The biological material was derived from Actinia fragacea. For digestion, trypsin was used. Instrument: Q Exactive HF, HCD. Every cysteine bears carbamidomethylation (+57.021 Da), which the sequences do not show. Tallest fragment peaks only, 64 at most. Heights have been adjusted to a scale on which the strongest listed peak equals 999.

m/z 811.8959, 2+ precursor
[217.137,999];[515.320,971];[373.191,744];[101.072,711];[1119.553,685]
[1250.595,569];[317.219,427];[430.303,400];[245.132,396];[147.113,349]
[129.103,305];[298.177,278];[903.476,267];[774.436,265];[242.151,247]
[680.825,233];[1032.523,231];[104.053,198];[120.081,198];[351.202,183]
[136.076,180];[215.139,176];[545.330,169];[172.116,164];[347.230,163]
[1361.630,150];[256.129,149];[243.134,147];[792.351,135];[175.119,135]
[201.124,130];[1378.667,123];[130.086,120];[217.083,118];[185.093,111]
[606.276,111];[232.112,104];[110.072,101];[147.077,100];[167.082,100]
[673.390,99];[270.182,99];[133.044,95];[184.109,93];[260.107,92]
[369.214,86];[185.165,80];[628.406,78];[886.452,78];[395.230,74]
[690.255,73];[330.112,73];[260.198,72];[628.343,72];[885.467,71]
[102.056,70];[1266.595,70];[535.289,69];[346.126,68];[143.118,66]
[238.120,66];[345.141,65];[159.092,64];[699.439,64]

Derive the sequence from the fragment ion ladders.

A neutral mass of 1621.777 Da follows from the precursor at m/z 811.8959 with charge 2+.

Series: y; read from: C-terminus; start: water plus a proton (19.018):
y1 147.113: +128.095 = K
y2 260.198: +113.085 = L/I
y3 317.219: +57.021 = G
y4 430.303: +113.084 = L/I
y5 545.330: +115.027 = D
y6 673.390: +128.060 = Q
y7 774.436: +101.046 = T
y8 903.476: +129.040 = E
y9 1032.523: +129.047 = E
y10 1119.553: +87.030 = S
y11 1250.595: +131.042 = M
What remains between the final y ion and the whole peptide (MH+)? 372.19 = an unread stretch

b ladder, starting at 1.007 for a proton, read from the N-terminus:
b2 245.132: +244.125 = maybe F + P, or L/I + M; order not shown
b3 373.191: +128.059 = Q

Sequence with mass gaps: <gap 244.125>QMSEETQDLGLK. L stands for leucine or isoleucine, which have the same mass.

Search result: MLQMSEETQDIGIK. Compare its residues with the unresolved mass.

ML weighs 244.125, for the gap of 244.125.
The peptide's calculated mass is 1621.769 Da.

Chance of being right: 99%
Peaks accounted for:
101.07 immonium Q
102.06 immonium E
104.05 immonium M
129.10 y1-H2O
130.09 y1-NH3
147.11 y1
217.08 internal SE
217.14 a2
232.11 internal QM-CO
242.15 internal LQ
245.13 b2
260.11 internal QM
260.20 y2
317.22 y3
345.14 internal TQD
346.13 internal SEE
373.19 b3
430.30 y4
545.33 y5
673.39 y6
680.83 y12-H2O^2+
774.44 y7
885.47 y8-H2O
886.45 y8-NH3
903.48 y8
1032.52 y9
1119.55 y10
1250.60 y11
1361.63 y12-NH3